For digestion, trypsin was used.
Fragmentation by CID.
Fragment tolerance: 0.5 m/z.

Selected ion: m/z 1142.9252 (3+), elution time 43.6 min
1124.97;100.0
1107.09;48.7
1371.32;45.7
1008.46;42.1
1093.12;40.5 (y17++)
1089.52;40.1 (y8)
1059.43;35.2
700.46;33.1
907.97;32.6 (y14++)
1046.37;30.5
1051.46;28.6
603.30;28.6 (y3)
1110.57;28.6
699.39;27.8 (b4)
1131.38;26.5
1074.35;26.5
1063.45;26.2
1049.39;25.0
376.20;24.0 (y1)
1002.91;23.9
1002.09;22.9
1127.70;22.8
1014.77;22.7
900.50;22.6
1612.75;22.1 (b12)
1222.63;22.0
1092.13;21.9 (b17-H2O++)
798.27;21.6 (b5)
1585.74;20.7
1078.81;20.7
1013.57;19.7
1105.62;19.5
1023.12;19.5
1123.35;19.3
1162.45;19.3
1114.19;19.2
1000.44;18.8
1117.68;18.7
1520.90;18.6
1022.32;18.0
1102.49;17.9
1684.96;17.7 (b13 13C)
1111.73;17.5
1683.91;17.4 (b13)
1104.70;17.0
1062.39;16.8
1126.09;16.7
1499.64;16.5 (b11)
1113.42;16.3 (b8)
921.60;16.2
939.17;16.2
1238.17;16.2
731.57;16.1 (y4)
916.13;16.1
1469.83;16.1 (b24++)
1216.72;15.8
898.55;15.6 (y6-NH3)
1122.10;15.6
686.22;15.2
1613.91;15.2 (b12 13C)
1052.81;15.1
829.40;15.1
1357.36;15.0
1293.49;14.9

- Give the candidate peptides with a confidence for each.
  (+229.16)-NLLEVSEVEQELAC(+57.02)QNDHSSALQNIK(+229.16) 0.99

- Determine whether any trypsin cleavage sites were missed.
  The peptide contains none.

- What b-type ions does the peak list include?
  b4, b5, b8, b11, b12, b13 and b24.